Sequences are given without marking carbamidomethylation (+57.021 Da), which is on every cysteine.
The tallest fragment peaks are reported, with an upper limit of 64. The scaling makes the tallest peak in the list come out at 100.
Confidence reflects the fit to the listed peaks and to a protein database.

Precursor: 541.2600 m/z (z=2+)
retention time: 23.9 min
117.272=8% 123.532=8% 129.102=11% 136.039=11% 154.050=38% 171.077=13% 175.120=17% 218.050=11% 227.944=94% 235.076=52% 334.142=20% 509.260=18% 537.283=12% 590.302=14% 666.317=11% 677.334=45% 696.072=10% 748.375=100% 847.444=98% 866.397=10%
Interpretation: SM[Oxidation]VASWTQR
Match probability: 99%
Modified residues: oxidation on M2
Chemical formula: C45H72N14O15S
Monoisotopic mass: 1080.5022 Da
Matched intensity: 63%
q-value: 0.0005
From protein: Ribosyldihydronicotinamide dehydrogenase [quinone] (Nqo2, A0AAX6PBJ2)
Location: 203-211
Organism: Heterocephalus glaber
Observed mass: 1080.505 Da
Residues whose order the peaks leave open: S1-M2, W6-Q8
Peaks accounted for: 171.077 [b2-CH4SO] | 175.120 [y1] | 235.076 [b2] | 334.142 [b3] | 509.260 [precursor-CH4SO++] | 590.302 [y4] | 677.334 [y5] | 748.375 [y6] | 847.444 [y7]

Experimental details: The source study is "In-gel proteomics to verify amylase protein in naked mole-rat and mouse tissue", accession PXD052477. The study's record names Mus musculus and Heterocephalus glaber. The sample: extract: in-gel tryptic digest. Digested with trypsin. The instrument in this experiment was Orbitrap Exploris 480; ions were fragmented by HCD.